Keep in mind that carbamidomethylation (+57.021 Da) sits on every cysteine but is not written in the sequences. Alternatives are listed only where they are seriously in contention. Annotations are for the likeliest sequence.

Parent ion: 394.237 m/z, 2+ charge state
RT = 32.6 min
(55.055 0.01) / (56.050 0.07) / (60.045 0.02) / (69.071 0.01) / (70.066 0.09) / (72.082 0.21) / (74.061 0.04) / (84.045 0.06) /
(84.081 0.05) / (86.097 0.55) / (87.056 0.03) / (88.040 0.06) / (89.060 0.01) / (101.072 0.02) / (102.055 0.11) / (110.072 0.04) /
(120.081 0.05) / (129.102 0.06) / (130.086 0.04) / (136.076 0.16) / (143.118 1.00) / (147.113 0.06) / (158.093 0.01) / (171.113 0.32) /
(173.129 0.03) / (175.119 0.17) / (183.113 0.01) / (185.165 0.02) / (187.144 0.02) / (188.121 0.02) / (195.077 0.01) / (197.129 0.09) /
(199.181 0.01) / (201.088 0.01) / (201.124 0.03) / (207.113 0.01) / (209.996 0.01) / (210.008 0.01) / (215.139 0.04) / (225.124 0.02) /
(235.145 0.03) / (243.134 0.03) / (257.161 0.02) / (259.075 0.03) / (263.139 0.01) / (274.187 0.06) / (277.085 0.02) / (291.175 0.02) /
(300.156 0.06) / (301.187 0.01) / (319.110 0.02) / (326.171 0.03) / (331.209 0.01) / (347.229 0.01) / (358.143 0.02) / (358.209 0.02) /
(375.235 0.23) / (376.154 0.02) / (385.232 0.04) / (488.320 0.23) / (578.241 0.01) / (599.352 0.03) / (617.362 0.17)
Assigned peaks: {"175.119": "y1", "274.187": "y2", "375.235": "y3", "488.320": "y4", "617.362": "y5", "171.113": "b2", "300.156": "b3", "158.093": "y1-NH3", "257.161": "y2-NH3", "358.209": "y3-NH3", "599.352": "y5-H2O", "143.118": "a2", "385.232": "prec-H2O²⁺", "173.129": "internal TV-CO", "183.113": "internal TV-H2O", "187.144": "internal IT-CO", "197.129": "internal IT-H2O", "201.124": "internal TV", "215.139": "internal IT", "225.124": "internal LE-H2O", "243.134": "internal LE", "72.082": "V immonium", "74.061": "T immonium", "84.045": "E-H2O immonium", "86.097": "L/I immonium", "102.055": "E immonium"}
Peptide call: GLEITVR - near certain, 98%
Chemical formula: C34H62N10O11
Share of listed intensity explained: 76%
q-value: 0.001
From protein: Outer membrane lipoprotein (H16_A3177, Q0K6W9)
Protein's organism: Cupriavidus necator
Measured neutral mass: 786.459 Da

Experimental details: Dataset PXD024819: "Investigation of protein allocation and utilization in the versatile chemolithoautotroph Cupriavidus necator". This one is from Cupriavidus necator H16. Bead-beating lysis in urea/TEAB, DTT reduction, chloroacetamide alkylation, Lys-C and trypsin digestion, SPE cleanup; nanoLC C18 (50 cm) 90 min gradient on Q Exactive HF, data-dependent top-8 acquisition, label-free. Recorded for this sample: strain: H16 (DSM 428); genome: GCA_000009285.2; material: whole cells; setting: chemostat steady state; medium: minimal medium, ammonium limitation (fructose carbon source); dilution rate: 0.25 per hour. The enzyme used for digestion was trypsin. Fragment spectra were generated by HCD and measured on Q Exactive HF.